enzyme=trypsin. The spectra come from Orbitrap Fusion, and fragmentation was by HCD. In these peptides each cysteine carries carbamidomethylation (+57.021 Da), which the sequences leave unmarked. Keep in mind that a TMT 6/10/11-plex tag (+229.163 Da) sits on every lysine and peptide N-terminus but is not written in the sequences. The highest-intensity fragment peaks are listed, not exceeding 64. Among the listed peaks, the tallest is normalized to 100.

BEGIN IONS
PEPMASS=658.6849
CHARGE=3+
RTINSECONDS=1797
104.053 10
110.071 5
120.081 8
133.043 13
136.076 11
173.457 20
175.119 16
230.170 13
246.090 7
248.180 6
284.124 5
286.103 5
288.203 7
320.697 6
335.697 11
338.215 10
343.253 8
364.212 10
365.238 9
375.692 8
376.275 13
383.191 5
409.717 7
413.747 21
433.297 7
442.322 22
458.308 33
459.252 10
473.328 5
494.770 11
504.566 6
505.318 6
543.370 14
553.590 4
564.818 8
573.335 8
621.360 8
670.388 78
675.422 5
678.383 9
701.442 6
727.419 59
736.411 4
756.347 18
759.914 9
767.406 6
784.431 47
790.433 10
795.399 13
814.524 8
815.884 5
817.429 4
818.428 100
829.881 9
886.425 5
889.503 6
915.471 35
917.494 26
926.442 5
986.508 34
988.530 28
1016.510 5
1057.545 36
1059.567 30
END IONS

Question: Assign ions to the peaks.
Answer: y1 175.12 | y2 288.20 | y4 458.31 | y5 573.34 | y6 670.39 | y6++ 335.70 | y7 784.43 | y8 915.47 | y9 986.51 | y10 1057.55 | b1 343.25 | b2 442.32 | b3 543.37 | b5 818.43 | b6 917.49 | b7 988.53 | b8 1059.57 | y7-NH3 767.41 | a5 790.43 | a6 889.50 | MN internal 246.09 | PDA internal 284.12 | PDAV internal 383.19 | immonium M 104.05 | immonium C(cam) 133.04 | whole tag 230.17

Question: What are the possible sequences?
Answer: LVTDCVAAMNPDAVLR
Confidence in the match: 0.99